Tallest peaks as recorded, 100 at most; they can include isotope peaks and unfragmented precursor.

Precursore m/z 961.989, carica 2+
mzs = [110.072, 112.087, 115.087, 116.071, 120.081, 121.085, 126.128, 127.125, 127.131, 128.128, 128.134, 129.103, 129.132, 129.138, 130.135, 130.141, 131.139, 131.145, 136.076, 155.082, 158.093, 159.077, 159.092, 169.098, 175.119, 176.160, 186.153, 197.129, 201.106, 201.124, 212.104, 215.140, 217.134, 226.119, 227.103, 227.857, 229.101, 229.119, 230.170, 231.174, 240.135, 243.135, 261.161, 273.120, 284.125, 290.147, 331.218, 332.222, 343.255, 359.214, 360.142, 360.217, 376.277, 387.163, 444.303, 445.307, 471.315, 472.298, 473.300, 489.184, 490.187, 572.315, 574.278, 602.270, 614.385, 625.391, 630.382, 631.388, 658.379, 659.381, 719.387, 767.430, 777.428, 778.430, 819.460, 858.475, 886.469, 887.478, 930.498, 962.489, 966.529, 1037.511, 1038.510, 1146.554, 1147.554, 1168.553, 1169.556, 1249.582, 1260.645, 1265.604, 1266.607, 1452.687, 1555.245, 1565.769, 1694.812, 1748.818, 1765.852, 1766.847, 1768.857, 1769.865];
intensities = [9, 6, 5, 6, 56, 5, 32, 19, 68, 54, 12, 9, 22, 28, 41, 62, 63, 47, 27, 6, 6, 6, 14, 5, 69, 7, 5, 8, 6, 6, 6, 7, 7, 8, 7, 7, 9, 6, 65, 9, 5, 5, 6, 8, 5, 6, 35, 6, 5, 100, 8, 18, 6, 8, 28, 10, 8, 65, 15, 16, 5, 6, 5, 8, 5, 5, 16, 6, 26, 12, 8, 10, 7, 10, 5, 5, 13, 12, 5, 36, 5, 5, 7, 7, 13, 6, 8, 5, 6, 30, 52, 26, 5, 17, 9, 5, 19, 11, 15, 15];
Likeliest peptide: [TMT6plex]-EIWPMMELFLNDR [99%]
Modified residues: a TMT 6/10/11-plex tag on the N-terminus; Chemical formula: C85[13C]4H136N19[15N]O23S2; Calculated mass: 1921.9633 Da; Backbone bonds with an ion: 8 of 12; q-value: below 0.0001; Observed mass: 1921.963 Da; Order not shown by the fragments: M6-E7, L8-N11
Labelled peaks: 175.119 (y(1)) | 290.147 (y(2)) | 777.428 (y(6)) | 1037.511 (y(8)) | 1168.553 (y(9)) | 1265.604 (y(10)) | 359.214 (b(1)) | 472.298 (b(2)) | 658.379 (b(3)) | 886.469 (b(5)) | 1146.554 (b(7)) | 158.093 (y(1)-NH3) | 273.120 (y(2)-NH3) | 387.163 (y(3)-NH3) | 331.218 (a(1)) | 444.303 (a(2)) | 630.382 (a(3)) | 858.475 (a(5)) | 201.106 (PM-CO internal) | 215.140 (EL-CO internal) | 229.101 (PM internal) | 243.135 (EL internal) | 261.161 (LF internal) | 360.142 (PMM internal) | 489.184 (PMME internal) | 602.270 (PMMEL internal) | 112.087 (Imm-R-NH3) | 120.081 (Imm-F) | 159.092 (Imm-W) | 230.170 (tag ion) | 126.128 (reporter) | 127.125 (reporter) | 127.131 (reporter) | 128.128 (reporter) | 128.134 (reporter) | 129.132 (reporter) | 129.138 (reporter) | 130.135 (reporter) | 130.141 (reporter) | 131.139 (reporter) | 131.145 (reporter) | 121.085 (Imm-F M+1) | 231.174 (tag ion M+1) | 332.222 (a(1) M+1) | 360.217 (b(1) M+1) | 445.307 (a(2) M+1) | 473.300 (b(2) M+1) | 490.187 (PMME internal M+1) | 631.388 (a(3) M+1) | 659.381 (b(3) M+1) | 887.478 (b(5) M+1) | 1169.556 (y(9) M+1)

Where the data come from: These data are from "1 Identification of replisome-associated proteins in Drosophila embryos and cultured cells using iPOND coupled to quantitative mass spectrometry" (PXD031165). organism=Drosophila melanogaster. The sample was digested using trypsin. Frag. method: HCD.